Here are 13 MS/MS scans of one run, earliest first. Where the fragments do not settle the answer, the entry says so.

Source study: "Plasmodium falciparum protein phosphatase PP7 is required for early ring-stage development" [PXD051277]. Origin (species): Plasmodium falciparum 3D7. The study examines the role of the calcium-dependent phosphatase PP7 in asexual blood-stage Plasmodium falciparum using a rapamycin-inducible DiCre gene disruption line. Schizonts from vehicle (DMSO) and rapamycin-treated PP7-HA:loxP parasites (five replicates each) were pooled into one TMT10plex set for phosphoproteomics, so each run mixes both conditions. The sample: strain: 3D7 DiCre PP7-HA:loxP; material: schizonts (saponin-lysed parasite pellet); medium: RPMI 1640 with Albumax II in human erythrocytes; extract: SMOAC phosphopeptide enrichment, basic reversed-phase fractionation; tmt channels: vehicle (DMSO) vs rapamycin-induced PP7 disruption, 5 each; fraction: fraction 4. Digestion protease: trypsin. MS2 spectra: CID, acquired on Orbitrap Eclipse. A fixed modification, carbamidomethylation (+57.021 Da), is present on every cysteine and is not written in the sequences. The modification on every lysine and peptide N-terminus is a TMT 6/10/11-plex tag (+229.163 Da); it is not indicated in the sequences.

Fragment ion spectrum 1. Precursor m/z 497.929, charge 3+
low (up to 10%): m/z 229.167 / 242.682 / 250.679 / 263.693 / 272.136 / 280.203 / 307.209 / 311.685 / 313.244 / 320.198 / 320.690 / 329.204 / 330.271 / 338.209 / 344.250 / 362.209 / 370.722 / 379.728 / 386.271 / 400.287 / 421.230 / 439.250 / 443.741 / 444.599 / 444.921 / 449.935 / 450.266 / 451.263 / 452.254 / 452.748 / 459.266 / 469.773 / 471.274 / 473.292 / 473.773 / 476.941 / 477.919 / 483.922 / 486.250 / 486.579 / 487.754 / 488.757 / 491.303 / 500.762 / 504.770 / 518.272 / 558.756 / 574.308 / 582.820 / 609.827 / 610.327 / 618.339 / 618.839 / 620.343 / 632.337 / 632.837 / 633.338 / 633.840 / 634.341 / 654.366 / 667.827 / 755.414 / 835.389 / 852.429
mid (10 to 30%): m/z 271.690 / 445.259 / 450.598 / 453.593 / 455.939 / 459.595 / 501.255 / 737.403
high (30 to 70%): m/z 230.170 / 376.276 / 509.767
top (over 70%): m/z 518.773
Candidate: RRDT[Phospho]YDK
Posterior probability: 99%
Formula: C55[13C]8H105N16[15N]2O21P
Neutral mass: 1490.765 Da
Ions assigned: intact tag 230.170, b2^2 271.690, b3-H2O^2 320.198, b3-NH3^2 320.690, b3^2 329.204, b4-H3PO4^2 370.722, y1 376.276, b1 386.271, b5-H3PO4^2 452.254, y2-H2O 473.292, y2 491.303, y6-H3PO4^2 504.770, b6-H3PO4^2 509.767, b6^2 558.756, y3 654.366, y4-H3PO4 737.403, y4 835.389, y5-H3PO4 852.429

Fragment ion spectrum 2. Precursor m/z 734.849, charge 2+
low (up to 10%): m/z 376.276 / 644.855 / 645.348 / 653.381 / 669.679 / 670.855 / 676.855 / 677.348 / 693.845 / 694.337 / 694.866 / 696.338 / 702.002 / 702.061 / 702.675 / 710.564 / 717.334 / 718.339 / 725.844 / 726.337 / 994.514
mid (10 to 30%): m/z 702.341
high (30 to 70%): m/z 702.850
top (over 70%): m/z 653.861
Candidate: M[Oxidation]NTGS[Phospho]YNK
Posterior probability: 60%
Alternative assignments: M[Oxidation]NT[Phospho]GSYNK (confidence 30%)
Too few site-determining ions to place the modification firmly.
Neutral mass: 1467.683 Da
Ions assigned (top candidate): y1 376.276, y3 653.381, prec-CH4SO^2 702.850, b5-H3PO4 718.339, prec-H2O^2 725.844, prec-NH3^2 726.337, y7-H3PO4 994.514

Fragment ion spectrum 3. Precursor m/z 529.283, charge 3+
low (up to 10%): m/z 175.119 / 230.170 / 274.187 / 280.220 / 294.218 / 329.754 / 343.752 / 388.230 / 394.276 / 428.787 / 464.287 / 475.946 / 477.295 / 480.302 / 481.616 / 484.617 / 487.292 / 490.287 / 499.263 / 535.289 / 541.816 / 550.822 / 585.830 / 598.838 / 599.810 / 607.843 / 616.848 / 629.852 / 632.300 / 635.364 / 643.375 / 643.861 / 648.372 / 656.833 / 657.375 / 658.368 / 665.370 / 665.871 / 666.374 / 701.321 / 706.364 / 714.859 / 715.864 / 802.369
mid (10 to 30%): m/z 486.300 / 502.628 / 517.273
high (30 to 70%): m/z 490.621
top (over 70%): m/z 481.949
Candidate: KVTS[Phospho]DENVR
Posterior probability: 98%
Formula: C58[13C]8H115N16[15N]2O24P
Neutral mass: 1584.827 Da
Ions assigned: y1 175.119, intact tag 230.170, y2 274.187, b1^2 294.218, b2^2 343.752, y3 388.230, b3^2 394.276, b4-H3PO4^2 428.787, b5-H3PO4^2 486.300, y4-H2O 499.263, y4 517.273, b5^2 535.289, b6-H3PO4^2 550.822, b6^2 599.810, b7-H3PO4^2 607.843, y5 632.300, b7^2 656.833, b8-H3PO4^2 657.375, y6-H3PO4 701.321, b8^2 706.364, y7-H3PO4 802.369

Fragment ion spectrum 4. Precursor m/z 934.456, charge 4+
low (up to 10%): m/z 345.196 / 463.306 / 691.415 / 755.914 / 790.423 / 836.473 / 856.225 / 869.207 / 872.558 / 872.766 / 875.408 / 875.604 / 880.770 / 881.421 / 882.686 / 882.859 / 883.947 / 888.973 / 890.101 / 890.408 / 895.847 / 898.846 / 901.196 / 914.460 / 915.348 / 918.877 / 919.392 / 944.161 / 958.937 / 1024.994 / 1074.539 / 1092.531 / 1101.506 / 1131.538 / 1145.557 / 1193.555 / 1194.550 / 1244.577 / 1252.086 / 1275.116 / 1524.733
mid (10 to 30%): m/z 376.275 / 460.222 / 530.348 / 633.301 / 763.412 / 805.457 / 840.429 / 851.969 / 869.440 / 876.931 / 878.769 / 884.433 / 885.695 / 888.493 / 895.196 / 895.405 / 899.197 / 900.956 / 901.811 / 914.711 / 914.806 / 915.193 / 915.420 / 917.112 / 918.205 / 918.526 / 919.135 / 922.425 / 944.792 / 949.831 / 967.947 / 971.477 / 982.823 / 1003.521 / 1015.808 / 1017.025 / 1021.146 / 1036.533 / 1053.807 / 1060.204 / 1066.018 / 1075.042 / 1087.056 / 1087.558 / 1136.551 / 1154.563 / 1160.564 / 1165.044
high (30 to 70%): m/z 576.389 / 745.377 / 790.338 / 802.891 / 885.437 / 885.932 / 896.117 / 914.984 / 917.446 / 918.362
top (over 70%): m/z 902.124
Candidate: DDTNDLNKDDTNDLNKDDT[Phospho]NDLSK
Posterior probability: 99%
Formula: C139[13C]16H253N36[15N]4O63P
Neutral mass: 3733.795 Da
Ions assigned: b1 345.196, y1 376.275, b2 460.222, y2 463.306, y3 576.389, y4 691.415, b9^2 745.377, b5 790.338, b10^2 802.891, y5 805.457, b16^3 840.429, y11-H3PO4^2 851.969, b17^3 878.769, y6-H3PO4 888.493, y11^2 900.956, b18^3 917.112, b18^3+i 917.446, y18^3 944.792, b13-H2O^2 958.937, b13^2 967.947, y7-H3PO4 1003.521, y14-H3PO4^2 1017.025, b21^3 1053.807, y14^2 1066.018, y15-H3PO4^2 1074.539, y15-H3PO4^2+i 1075.042, y22^3 1092.531, y7 1101.506

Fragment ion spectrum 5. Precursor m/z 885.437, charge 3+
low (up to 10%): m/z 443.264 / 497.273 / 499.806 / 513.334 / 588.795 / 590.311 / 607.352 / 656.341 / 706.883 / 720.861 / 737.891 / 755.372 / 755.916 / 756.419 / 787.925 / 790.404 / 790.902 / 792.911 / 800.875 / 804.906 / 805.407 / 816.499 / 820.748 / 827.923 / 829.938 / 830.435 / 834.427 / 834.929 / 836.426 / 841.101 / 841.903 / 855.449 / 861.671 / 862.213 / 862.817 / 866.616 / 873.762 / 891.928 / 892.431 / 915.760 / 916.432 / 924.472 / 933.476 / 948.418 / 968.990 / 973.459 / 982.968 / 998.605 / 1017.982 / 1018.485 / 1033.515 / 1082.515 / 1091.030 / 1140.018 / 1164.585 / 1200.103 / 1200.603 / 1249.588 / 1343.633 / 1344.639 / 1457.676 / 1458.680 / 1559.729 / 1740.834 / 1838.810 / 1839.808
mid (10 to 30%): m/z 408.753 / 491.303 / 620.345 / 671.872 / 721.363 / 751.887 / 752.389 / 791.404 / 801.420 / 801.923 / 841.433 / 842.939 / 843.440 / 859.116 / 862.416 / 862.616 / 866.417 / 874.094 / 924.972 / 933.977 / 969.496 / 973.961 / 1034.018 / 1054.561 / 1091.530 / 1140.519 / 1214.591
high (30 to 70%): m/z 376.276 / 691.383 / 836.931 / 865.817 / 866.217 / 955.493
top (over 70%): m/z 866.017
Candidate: NKDS[Phospho]ITNECVTYAEDK
Posterior probability: 99%
Formula: C101[13C]12H184N24[15N]3O41PS
Neutral mass: 2653.289 Da
Ions assigned: y1 376.276, b3^2 408.753, b4-H3PO4^2 443.264, y2 491.303, b5-H3PO4^2 499.806, b6-H2O^2 590.311, b7-H3PO4^2 607.352, y3 620.345, b7^2 656.341, b8-H3PO4^2 671.872, y4 691.383, b8^2 720.861, b8^2+i 721.363, b9-H3PO4^2 751.887, b9-H3PO4^2+i 752.389, b9^2 800.875, b10-H3PO4^2 801.420, b10-H3PO4^2+i 801.923, b3 816.499, b10-NH3^2 841.903, b11-H2O^2 891.928, b11-H2O^2+i 892.431, b12-H3PO4^2 933.476, b12-H3PO4^2+i 933.977, y6 955.493, b13-H3PO4^2 968.990, b13-H3PO4^2+i 969.496, b12-H2O^2 973.459, b12-NH3^2 973.961, b5-H3PO4 998.605, b13^2 1017.982, b13^2+i 1018.485, b14-H3PO4^2 1033.515, y7 1054.561, b14^2 1082.515, b15-H3PO4^2 1091.030, b15-H3PO4^2+i 1091.530, b15^2 1140.018, b15^2+i 1140.519, y8 1214.591, y9 1343.633, y9+i 1344.639, y10 1457.676, y10+i 1458.680, y13-H3PO4 1740.834, y13 1838.810, y13+i 1839.808

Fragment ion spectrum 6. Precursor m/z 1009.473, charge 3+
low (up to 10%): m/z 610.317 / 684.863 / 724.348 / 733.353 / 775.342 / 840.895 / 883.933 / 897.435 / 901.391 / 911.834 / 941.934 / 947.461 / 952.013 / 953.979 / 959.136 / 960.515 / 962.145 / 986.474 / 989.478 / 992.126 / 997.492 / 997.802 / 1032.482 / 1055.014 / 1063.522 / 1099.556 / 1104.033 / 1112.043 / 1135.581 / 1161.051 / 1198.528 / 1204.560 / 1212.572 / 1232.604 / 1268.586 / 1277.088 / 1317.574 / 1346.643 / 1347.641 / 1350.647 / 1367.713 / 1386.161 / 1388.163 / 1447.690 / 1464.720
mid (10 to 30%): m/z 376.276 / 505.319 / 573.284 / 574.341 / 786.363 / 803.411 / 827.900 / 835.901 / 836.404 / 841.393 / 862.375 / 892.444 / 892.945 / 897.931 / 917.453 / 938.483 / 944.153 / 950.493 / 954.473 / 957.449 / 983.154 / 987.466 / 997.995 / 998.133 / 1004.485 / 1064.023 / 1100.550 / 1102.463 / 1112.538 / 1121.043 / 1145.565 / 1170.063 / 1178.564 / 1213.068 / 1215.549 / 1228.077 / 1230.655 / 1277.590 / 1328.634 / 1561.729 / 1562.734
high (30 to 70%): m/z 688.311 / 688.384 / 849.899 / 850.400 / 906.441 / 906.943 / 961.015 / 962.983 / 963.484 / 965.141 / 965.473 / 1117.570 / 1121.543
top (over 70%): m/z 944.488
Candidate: NNDDSSIGLSNTNHILSNDNS[Phospho]EK
Posterior probability: 99%
Formula: C114[13C]8H199N34[15N]2O51P
Neutral mass: 3025.397 Da
Ions assigned: y1 376.276, y2 505.319, b3 573.284, y3-H3PO4 574.341, b4 688.311, y4-H3PO4 688.384, y10-H2O^2 724.348, y10^2 733.353, b5 775.342, y4 786.363, y5-H3PO4 803.411, y12^2 840.895, b14-NH3^2 841.393, b14^2 849.899, b14^2+i 850.400, b6 862.375, y14-H3PO4^2 892.444, y14-H3PO4^2+i 892.945, b15-H2O^2 897.435, y5 901.391, b15^2 906.441, b15^2+i 906.943, y6-H3PO4 917.453, b16-H2O^2 953.979, b16-NH3^2 954.473, b7-H2O 957.449, b16^2 962.983, b16^2+i 963.484, b17-H2O^2 997.492, b17-NH3^2 997.995, y7-H3PO4 1004.485, b8 1032.482, b18-NH3^2 1055.014, b18^2 1063.522, b18^2+i 1064.023, y7 1102.463, y8-H3PO4 1117.570, b19^2 1121.043, b19^2+i 1121.543, b9 1145.565, y19-H2O^2 1161.051, y19^2 1170.063, y8-NH3 1198.528, b21-H3PO4^2 1212.572, y8 1215.549, y9-H3PO4 1230.655, b10 1232.604, b22-H3PO4^2 1277.088, b22-H3PO4^2+i 1277.590, b22-NH3^2 1317.574, y9 1328.634, b11 1346.643, b11+i 1347.641, y10-H3PO4 1367.713, b12 1447.690, b13 1561.729, b13+i 1562.734

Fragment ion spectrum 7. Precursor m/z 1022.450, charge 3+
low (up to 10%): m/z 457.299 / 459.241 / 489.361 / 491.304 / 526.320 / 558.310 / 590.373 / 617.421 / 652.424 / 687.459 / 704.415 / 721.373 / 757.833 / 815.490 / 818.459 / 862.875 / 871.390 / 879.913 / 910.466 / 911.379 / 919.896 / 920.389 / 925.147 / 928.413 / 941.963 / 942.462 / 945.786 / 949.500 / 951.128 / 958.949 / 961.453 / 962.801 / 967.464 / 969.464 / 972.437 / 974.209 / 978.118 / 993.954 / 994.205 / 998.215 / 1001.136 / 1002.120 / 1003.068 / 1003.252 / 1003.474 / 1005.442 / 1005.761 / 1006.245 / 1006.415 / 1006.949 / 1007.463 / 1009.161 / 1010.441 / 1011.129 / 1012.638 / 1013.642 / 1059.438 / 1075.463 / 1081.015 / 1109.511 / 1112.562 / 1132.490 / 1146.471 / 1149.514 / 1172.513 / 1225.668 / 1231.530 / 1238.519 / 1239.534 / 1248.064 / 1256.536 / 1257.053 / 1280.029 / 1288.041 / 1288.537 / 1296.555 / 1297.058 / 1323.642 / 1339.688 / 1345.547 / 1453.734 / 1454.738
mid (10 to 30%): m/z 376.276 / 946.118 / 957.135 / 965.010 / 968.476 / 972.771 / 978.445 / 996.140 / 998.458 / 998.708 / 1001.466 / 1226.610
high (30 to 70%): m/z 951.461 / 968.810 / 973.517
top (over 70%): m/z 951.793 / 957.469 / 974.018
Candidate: NLS[Phospho]NS[Phospho]NNHNNNNINYMNNVDK
Posterior probability: 90%
Formula: C113[13C]8H193N37[15N]2O48P2S
Neutral mass: 3064.328 Da
Ions assigned: y1 376.276, b2 457.299, y2 491.304, b3-H3PO4 526.320, y3 590.373, y4 704.415, y5 818.459, b13-H3PO4^2 871.390, b14-H3PO4^2 928.413, y6 949.500, b16-H3PO4^2 1075.463, y16^2 1081.015, y7 1112.562, b17-H3PO4^2 1132.490, b8-H3PO4 1172.513, y8 1226.610, b20-H3PO4^2 1296.555, b20-H3PO4^2+i 1297.058, y9 1339.688, b20^2 1345.547, y10 1453.734, y10+i 1454.738

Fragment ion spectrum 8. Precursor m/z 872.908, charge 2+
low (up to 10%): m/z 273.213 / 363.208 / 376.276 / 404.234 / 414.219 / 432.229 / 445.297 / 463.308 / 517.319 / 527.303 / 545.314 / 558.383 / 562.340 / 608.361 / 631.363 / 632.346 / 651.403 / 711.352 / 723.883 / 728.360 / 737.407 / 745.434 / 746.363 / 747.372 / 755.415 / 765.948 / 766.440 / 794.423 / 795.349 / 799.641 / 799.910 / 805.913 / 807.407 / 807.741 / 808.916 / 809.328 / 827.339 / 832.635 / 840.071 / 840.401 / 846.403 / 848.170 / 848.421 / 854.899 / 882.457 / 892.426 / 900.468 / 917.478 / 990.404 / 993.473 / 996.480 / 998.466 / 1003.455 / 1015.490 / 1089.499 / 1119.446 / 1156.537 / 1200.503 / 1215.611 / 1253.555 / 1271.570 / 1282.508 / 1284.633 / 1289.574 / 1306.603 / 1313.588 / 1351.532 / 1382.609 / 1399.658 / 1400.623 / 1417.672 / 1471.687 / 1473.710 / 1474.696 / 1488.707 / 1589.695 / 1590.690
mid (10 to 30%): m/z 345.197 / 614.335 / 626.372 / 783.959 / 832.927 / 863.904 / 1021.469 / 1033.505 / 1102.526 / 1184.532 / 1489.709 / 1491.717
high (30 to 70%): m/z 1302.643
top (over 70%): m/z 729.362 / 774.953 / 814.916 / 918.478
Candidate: DSLS[Phospho]DYEYSK
Posterior probability: 99%
Formula: C68[13C]8H116N13[15N]2O29P
Neutral mass: 1743.801 Da
Ions assigned: b1 345.197, y1 376.276, a2 404.234, b2-H2O 414.219, b2 432.229, y2-H2O 445.297, y2 463.308, a3 517.319, b3-H2O 527.303, b3 545.314, y3-H2O 608.361, b4-H3PO4 614.335, y3 626.372, b5-H3PO4 729.362, y4-H2O 737.407, y4 755.415, b5-H2O 809.328, b5 827.339, prec-H2O^2 863.904, b6-H3PO4 892.426, y5-H2O 900.468, y5 918.478, b6 990.404, y6-H2O 1015.490, b7-H3PO4 1021.469, y6 1033.505, y7-H3PO4 1102.526, b7 1119.446, b8-H3PO4 1184.532, y7 1200.503, y8-H3PO4 1215.611, b9-H3PO4 1271.570, b8 1282.508, y9-H3PO4 1302.643, y8 1313.588, b9-H2O 1351.532, y9-H2O 1382.609, y9 1400.623

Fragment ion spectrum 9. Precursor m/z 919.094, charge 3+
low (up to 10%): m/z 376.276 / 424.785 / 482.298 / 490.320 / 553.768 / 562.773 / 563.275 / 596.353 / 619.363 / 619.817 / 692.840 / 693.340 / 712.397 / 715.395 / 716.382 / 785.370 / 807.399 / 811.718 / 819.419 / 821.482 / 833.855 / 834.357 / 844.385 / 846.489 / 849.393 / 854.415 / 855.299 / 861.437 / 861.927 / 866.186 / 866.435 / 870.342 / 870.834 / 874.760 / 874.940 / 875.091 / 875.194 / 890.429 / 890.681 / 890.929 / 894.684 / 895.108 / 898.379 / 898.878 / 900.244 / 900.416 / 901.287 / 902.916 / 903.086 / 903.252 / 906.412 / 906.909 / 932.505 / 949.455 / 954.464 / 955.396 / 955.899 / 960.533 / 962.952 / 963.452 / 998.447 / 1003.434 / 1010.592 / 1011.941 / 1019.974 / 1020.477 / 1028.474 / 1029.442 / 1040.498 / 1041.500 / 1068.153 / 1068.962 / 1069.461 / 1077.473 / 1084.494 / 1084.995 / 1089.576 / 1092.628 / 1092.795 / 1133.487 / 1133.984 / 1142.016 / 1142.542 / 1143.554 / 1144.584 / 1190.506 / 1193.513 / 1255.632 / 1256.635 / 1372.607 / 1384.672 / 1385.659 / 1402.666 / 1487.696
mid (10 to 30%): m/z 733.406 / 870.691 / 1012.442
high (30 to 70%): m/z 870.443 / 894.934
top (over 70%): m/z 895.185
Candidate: HYNYFSTIES[Phospho]DENINENK
Posterior probability: 99%
Formula: C112[13C]8H178N27[15N]2O43P
Neutral mass: 2754.260 Da
Ions assigned: y1 376.276, y2 490.320, b7-H2O^2 562.773, b7-H2O^2+i 563.275, y3 619.363, b9^2 692.840, y4-H2O 715.395, y4-NH3 716.382, y4 733.406, b4 807.399, b11^2 833.855, b11^2+i 834.357, y5 846.489, b12-H3PO4^2 849.393, b12^2 898.379, b12^2+i 898.878, b13-H3PO4^2 906.412, b13-H3PO4^2+i 906.909, b5 954.464, b13^2 955.396, y6 960.533, b14-H3PO4^2 962.952, b14-NH3^2 1003.434, b14^2 1011.941, b14^2+i 1012.442, b15-H3PO4^2 1019.974, b15-H3PO4^2+i 1020.477, b6 1041.500, b15^2 1068.962, b15^2+i 1069.461, b16-H3PO4^2 1084.494, b16-H3PO4^2+i 1084.995, y7 1089.576, b16^2 1133.487, b16^2+i 1133.984, b7 1142.542, b7+i 1143.554, b17^2 1190.506, b8 1255.632, b8+i 1256.635, b9 1384.672, y10-H3PO4 1402.666

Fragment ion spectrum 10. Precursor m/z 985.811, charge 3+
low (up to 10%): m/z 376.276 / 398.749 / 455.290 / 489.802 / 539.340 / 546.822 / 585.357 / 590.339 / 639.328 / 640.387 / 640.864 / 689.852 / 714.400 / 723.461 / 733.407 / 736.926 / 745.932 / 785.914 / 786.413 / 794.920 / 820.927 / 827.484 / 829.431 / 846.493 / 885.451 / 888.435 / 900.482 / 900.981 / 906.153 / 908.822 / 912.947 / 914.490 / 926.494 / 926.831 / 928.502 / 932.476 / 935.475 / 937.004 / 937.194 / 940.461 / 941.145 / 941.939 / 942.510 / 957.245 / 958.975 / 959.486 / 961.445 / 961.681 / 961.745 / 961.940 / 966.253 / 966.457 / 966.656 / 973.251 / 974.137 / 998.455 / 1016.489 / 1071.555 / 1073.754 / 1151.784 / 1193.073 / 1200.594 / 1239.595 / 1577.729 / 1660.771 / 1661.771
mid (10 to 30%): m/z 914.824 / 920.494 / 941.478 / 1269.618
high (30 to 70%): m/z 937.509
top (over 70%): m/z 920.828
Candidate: NIQEIDEES[Phospho]PLTSNS[Phospho]LRTYK
Posterior probability: 95%
Formula: C115[13C]8H203N29[15N]2O48P2
Neutral mass: 2954.411 Da
Ions assigned: y1 376.276, y4^2 398.749, y5^2 455.290, y6-H3PO4^2 489.802, y2 539.340, y7-H3PO4^2 546.822, b3 585.357, y8-H3PO4^2 590.339, y8^2 639.328, y3 640.387, y9-H3PO4^2 640.864, y9^2 689.852, b4 714.400, y11-H3PO4^2 745.932, y11-H2O^2 785.914, y11-NH3^2 786.413, y11^2 794.920, b5 827.484, y12-H3PO4^2 829.431, b6 942.510, y14-H2O^2 998.455, b7 1071.555, b8 1200.594, b9-H3PO4 1269.618, b11 1577.729, b12-H2O 1660.771, b12-H2O+i 1661.771

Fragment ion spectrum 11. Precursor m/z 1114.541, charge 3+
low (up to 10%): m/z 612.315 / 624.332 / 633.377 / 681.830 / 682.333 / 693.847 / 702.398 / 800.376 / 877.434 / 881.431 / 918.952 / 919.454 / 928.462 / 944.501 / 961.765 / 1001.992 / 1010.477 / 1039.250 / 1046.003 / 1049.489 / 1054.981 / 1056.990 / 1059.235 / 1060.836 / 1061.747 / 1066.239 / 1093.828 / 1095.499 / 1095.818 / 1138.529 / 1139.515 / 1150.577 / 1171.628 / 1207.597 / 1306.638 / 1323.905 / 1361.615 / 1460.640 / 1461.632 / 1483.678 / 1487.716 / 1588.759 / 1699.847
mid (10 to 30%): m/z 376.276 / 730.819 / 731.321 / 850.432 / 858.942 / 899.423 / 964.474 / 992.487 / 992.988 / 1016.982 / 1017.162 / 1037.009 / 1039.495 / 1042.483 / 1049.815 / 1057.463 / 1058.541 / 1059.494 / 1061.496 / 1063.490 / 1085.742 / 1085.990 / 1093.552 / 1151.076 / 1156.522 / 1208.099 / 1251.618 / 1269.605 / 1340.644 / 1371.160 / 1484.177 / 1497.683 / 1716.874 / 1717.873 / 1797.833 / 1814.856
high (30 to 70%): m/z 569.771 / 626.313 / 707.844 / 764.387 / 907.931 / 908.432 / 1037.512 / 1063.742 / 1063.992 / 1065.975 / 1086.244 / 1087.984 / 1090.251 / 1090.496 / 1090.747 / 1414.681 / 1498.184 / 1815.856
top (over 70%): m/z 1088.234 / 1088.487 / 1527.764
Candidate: QEHQEEQIYLPETFALNNQS[Phospho]EQK
Posterior probability: 99%
Formula: C137[13C]8H224N35[15N]2O51P
Neutral mass: 3340.601 Da
Ions assigned: y1 376.276, b7^2 569.771, b3 624.332, b8^2 626.313, y3 633.377, y4-H3PO4 702.398, b9^2 707.844, b10^2 764.387, y4 800.376, y13-H3PO4^2 858.942, b12^2 877.434, b5 881.431, y13-NH3^2 899.423, y13^2 907.931, y13^2+i 908.432, b13-H2O^2 918.952, b13-H2O^2+i 919.454, y6-H3PO4 944.501, y14^2 964.474, b14-H2O^2 992.487, b14-NH3^2 992.988, b6 1010.477, b15^2 1037.009, b15^2+i 1037.512, y6 1042.483, y15^2 1046.003, y7-H3PO4 1058.541, b16^2 1093.552, b7 1138.529, b17^2 1150.577, y7 1156.522, y8-H3PO4 1171.628, b18^2 1207.597, b18^2+i 1208.099, b8 1251.618, y8 1269.605, y9 1340.644, b9 1414.681, b22^2 1483.678, y22-NH3^2 1484.177, y10 1487.716, b10 1527.764, y11 1588.759, y13-H3PO4 1716.874, y13-H3PO4+i 1717.873, y13-NH3 1797.833, y13 1814.856, y13+i 1815.856

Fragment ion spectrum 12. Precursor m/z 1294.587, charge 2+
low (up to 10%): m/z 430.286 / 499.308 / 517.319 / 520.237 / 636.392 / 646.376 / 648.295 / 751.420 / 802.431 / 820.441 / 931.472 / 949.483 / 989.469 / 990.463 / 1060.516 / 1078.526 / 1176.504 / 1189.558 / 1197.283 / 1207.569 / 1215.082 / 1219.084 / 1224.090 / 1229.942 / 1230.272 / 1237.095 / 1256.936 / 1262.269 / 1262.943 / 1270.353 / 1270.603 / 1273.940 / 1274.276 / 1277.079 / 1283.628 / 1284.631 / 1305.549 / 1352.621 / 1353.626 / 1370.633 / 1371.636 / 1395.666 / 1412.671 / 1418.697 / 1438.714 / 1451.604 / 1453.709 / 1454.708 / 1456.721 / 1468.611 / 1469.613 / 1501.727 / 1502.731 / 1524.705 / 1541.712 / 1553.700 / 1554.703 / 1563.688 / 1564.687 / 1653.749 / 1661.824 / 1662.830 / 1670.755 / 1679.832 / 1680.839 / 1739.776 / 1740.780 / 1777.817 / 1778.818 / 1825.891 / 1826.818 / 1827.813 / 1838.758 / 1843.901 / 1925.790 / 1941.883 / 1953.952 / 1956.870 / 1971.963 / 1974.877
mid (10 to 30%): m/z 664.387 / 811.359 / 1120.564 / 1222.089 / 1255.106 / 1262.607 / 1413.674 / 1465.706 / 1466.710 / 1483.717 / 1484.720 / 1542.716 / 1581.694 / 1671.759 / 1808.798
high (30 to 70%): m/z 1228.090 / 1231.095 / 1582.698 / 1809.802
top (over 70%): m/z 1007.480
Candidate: TVSFSS[Phospho]EEEYIPVYQSEER
Posterior probability: 98%
Formula: C108[13C]4H168N24[15N]O43P
Neutral mass: 2587.159 Da
Ions assigned: b2 430.286, b3-H2O 499.308, b3 517.319, y4 520.237, a4 636.392, b4-H2O 646.376, y5 648.295, b4 664.387, b5 751.420, y6 811.359, b6-H3PO4 820.441, b7-H3PO4 949.483, y8-H2O 989.469, y8-NH3 990.463, y8 1007.480, b8-H3PO4 1078.526, y9 1120.564, b8 1176.504, b9-H3PO4 1207.569, y10 1283.628, y10+i 1284.631, b9 1305.549, b10-H3PO4 1370.633, b10-H3PO4+i 1371.636, y11 1412.671, y11+i 1413.674, b10 1468.611, b10+i 1469.613, b11-H3PO4 1483.717, b11-H3PO4+i 1484.720, y12 1541.712, a11 1553.700, a11+i 1554.703, b11-H2O 1563.688, b11-H2O+i 1564.687, b11 1581.694, b11+i 1582.698, y13 1670.755, b13-H3PO4 1679.832, y14-H3PO4 1739.776, b13 1777.817, y15-H3PO4 1826.818

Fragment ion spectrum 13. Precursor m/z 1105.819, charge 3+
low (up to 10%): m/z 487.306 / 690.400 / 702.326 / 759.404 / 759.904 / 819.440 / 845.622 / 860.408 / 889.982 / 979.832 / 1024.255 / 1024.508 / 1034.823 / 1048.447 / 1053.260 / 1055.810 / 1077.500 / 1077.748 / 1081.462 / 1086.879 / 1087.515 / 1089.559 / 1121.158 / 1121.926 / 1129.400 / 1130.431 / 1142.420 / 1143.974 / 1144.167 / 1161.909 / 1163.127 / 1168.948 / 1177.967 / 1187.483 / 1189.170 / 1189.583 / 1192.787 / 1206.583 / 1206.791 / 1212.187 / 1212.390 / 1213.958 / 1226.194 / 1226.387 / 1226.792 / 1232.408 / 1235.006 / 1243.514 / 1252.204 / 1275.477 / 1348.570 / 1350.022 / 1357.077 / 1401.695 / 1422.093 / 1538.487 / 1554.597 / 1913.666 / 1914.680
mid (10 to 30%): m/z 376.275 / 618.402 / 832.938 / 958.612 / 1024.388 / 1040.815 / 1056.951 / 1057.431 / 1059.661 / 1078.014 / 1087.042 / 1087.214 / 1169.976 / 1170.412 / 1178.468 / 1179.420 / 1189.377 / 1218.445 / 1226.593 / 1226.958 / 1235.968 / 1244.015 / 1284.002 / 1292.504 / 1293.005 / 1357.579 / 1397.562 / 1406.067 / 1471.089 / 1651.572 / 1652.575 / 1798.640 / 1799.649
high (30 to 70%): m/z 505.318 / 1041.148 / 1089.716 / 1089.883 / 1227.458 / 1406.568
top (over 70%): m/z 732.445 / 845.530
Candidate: NENDGS[Phospho]TDS[Phospho]NDLFDDNNTIINIEK
Posterior probability: 75%
Alternative assignments: NENDGST[Phospho]DS[Phospho]NDLFDDNNTIINIEK (confidence 15%)
Too few site-determining ions to place the modification firmly.
Neutral mass: 3314.435 Da
Ions assigned (top candidate): y1 376.275, y2-H2O 487.306, y2 505.318, y3 618.402, b4 702.326, y4 732.445, y11^2 759.404, y12^2 832.938, y5 845.530, y6 958.612, y7 1059.661, y16^2 1087.515, b8 1142.420, y22^2 1422.093, b11 1538.487, b12 1651.572, b12+i 1652.575, b13 1798.640, b13+i 1799.649, b14 1913.666, b14+i 1914.680